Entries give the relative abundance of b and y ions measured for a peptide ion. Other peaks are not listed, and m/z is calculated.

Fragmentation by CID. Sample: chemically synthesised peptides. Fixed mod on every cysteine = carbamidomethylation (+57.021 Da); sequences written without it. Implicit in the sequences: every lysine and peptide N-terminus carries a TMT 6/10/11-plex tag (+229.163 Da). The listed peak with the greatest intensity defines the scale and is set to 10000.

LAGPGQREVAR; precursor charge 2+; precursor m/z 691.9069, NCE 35
```
	246.16;625 = y2
	315.69;2708 = y5++
	343.25;6460 = b1
	345.22;5625 = y3
	414.29;5835 = b2
	455.28;1875 = b7++
	456.75;2291 = y8++
	471.31;4583 = b3
	474.27;3125 = y4
	485.26;1042 = y9++
	519.80;4792 = b8++
	520.78;2917 = y10++
	568.37;833 = b4
	569.33;4583 = b9++
	604.85;7710 = b10++
	625.39;2084 = b5
	630.37;1666 = y5
	753.45;2708 = b6
	758.43;625 = y6
	815.45;625 = y7
	909.55;3542 = b7
	912.50;1459 = y8
	969.52;2084 = y9
	1038.59;6040 = b8
	1040.56;2500 = y10
	1137.66;1459 = b9
	1208.69;10000 = b10
```

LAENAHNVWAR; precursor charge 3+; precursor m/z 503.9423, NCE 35
```
	175.12;500 = y1
	246.16;400 = y2
	323.18;100 = y5++
	343.25;300 = b1
	391.71;3401 = y6++
	414.29;700 = b2
	427.23;1000 = y7++
	432.24;3401 = y3
	433.24;5498 = b6++
	484.25;900 = y8++
	490.26;3799 = b7++
	531.30;4700 = y4
	539.80;1899 = b8++
	543.33;2400 = b3
	584.29;300 = y10++
	632.84;500 = b9++
	645.35;10000 = y5
	657.38;3501 = b4
	668.35;1899 = b10++
	728.41;7598 = b5
	782.41;1700 = y6
	853.44;200 = y7
	865.47;100 = b6
```

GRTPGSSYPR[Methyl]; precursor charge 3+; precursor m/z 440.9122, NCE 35
```
	143.60;300 = y2++
	189.13;1899 = y1
	222.15;2100 = b2++
	225.13;300 = y3++
	268.64;700 = y4++
	272.67;1600 = b3++
	286.19;2700 = y2
	287.19;1300 = b1
	312.16;1000 = y5++
	321.20;200 = b4++
	340.67;500 = y6++
	349.71;800 = b5++
	389.20;2600 = y7++
	393.23;2500 = b6++
	436.74;200 = b7++
	449.25;1500 = y3
	518.27;10000 = b8++
	536.28;4199 = y4
	544.34;900 = b3
	566.80;3101 = b9++
	623.31;3301 = y5
	641.39;100 = b4
	680.34;1899 = y6
	777.39;2500 = y7
	872.48;200 = b7
	878.44;600 = y8
	1035.54;200 = b8
```

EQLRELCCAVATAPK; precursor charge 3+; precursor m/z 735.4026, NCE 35
```
	237.17;300 = y2++
	272.69;100 = y3++
	359.21;300 = b1
	376.28;1500 = y1
	378.73;100 = b4++
	443.25;400 = b5++
	473.33;10000 = y2
	487.27;100 = b2
	544.37;1899 = y3
	579.81;400 = b7++
	600.36;500 = b3
	645.41;3301 = y4
	659.83;2400 = b8++
	695.34;5498 = b9++
	716.45;4700 = y5
	724.88;400 = y11++
	744.88;5098 = b10++
	780.40;7500 = b11++
	802.93;300 = y12++
	815.52;900 = y6
	830.92;5098 = b12++
	859.47;200 = y13++
	866.44;5601 = b13++
	885.50;100 = b5
	886.56;400 = y7
	914.97;500 = b14++
	923.50;900 = y14++
	998.58;200 = b6
	1046.59;100 = y8
	1158.61;100 = b7
	1389.68;300 = b9
	1488.75;300 = b10
	1559.79;200 = b11
	1660.83;100 = b12
	1731.87;200 = b13
```

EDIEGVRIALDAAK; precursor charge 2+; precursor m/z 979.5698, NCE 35
```
	359.21;200 = b1
	376.28;1700 = y1
	447.31;400 = y2
	474.24;1400 = b2
	518.35;7700 = y3
	587.32;500 = b3
	593.38;100 = y9++
	621.89;1899 = y10++
	633.38;600 = y4
	663.38;100 = b10++
	686.41;400 = y11++
	716.37;1700 = b4
	720.90;2900 = b11++
	742.95;6299 = y12++
	746.46;600 = y5
	756.42;200 = b12++
	773.39;300 = b5
	791.94;1000 = b13++
	800.47;3201 = y13++
	817.50;500 = y6
	872.46;800 = b6
	930.58;2000 = y7
	1028.56;600 = b7
	1086.68;300 = y8
	1141.64;400 = b8
	1185.75;200 = y9
	1212.68;400 = b9
	1242.77;2400 = y10
	1325.76;600 = b10
	1371.82;300 = y11
	1440.79;10000 = b11
	1484.90;1500 = y12
	1511.83;400 = b12
	1582.86;1500 = b13
	1599.93;600 = y13
```

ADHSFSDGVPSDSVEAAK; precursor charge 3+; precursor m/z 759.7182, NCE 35
```
	301.21;652 = b1
	373.73;109 = y5++
	376.28;4348 = y1
	394.20;761 = b5++
	416.23;870 = b2
	417.25;217 = y6++
	437.72;544 = b6++
	447.31;3152 = y2
	474.76;870 = y7++
	495.23;1305 = b7++
	518.35;3044 = y3
	523.74;6631 = b8++
	553.29;652 = b3
	566.81;9780 = y9++
	573.27;10000 = b9++
	616.34;870 = y10++
	621.80;978 = b10++
	640.33;544 = b4
	644.85;1631 = y11++
	647.39;4673 = y4
	665.32;761 = b11++
	702.36;978 = y12++
	722.83;4131 = b12++
	745.88;4890 = y13++
	746.46;2610 = y5
	766.35;544 = b13++
	787.39;1631 = b5
	815.88;3262 = b14++
	819.41;544 = y14++
	833.49;1522 = y6
	862.93;217 = y15++
	874.43;652 = b6
	880.40;3479 = b15++
	915.92;3479 = b16++
	931.46;652 = y16++
	948.52;652 = y7
	951.44;3696 = b17++
	989.45;2174 = b7
	1035.55;435 = y8
	1046.47;761 = b8
	1132.60;5542 = y9
	1145.54;4890 = b9
	1231.67;217 = y10
	1288.69;435 = y11
	1329.63;217 = b11
```

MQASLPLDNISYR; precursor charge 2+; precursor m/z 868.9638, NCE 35
```
	361.21;1305 = b1
	425.21;290 = y3
	440.73;435 = y7++
	489.27;1884 = b2
	538.30;290 = y4
	560.31;1594 = b3
	647.34;3188 = b4
	652.34;10000 = y5
	760.42;5654 = b5
	767.37;870 = y6
	857.48;290 = b6
	970.56;724 = b7
	977.51;5508 = y8
	1085.59;6089 = b8
	1090.59;1449 = y9
	1177.62;2029 = y10
	1199.63;580 = b9
	1248.66;1740 = y11
	1312.71;580 = b10
	1376.72;1305 = y12
	1399.75;290 = b11
	1562.81;435 = b12
```

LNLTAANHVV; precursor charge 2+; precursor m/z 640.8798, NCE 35
```
	354.21;200 = y3
	532.81;10000 = b8++
	570.38;200 = b3
	582.34;9800 = b9++
	671.43;100 = b4
	742.47;300 = b5
	813.50;500 = b6
	927.55;1899 = b7
	1064.60;100 = b8
```

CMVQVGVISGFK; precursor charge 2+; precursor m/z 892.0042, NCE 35
```
	376.28;3501 = y1
	390.20;2800 = b1
	468.79;100 = y7++
	521.24;3301 = b2
	523.34;1300 = y2
	580.37;3101 = y3
	582.35;300 = y9++
	620.31;4700 = b3
	667.40;6299 = y4
	748.37;8198 = b4
	780.48;6099 = y5
	847.44;7100 = b5
	879.55;1000 = y6
	904.46;2700 = b6
	936.57;10000 = y7
	1003.53;4700 = b7
	1035.64;4199 = y8
	1116.61;3201 = b8
	1163.70;3701 = y9
	1203.64;1300 = b9
	1260.66;400 = b10
	1262.77;1899 = y10
	1393.81;1300 = y11
	1407.73;1000 = b11
```

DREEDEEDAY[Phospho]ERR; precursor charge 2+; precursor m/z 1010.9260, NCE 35
```
	331.22;400 = y2
	345.20;600 = b1
	460.26;100 = y3
	501.30;600 = b2
	502.23;300 = b6++
	624.26;200 = b8++
	630.34;500 = b3
	631.74;300 = y9++
	659.78;100 = b9++
	696.26;100 = y10++
	759.38;1400 = b4
	760.78;600 = y11++
	774.33;4299 = y5
	781.30;1200 = b10++
	838.83;5000 = y12++
	874.41;10000 = b5
	889.36;1200 = y6
	923.87;1200 = b12++
	1003.45;1000 = b6
	1132.50;800 = b7
	1147.44;3101 = y8
	1247.52;4900 = b8
	1262.47;400 = y9
	1676.65;300 = y12
	1690.63;200 = b11
	1846.73;400 = b12
```